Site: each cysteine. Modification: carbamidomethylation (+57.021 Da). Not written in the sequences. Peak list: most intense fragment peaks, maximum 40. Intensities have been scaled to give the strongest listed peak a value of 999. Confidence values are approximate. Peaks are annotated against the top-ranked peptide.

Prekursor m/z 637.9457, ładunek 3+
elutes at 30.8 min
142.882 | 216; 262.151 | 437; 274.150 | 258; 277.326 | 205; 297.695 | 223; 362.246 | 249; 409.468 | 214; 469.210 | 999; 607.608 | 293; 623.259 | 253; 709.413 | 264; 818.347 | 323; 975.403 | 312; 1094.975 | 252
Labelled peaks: 262.151: y2 | 274.150: y4++ | 469.210: y7++ | 975.403: b9 | 818.347: y6-H2O
Proposed peptide: VCMARGGQDTCERESR
How sure: 60%
Measured neutral mass: 1910.815 Da

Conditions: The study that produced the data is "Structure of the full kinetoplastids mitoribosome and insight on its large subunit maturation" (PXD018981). The study's record names Leishmania tarentolae and Trypanosoma cruzi cruzi. Digest: trypsin. MS used: Q Exactive.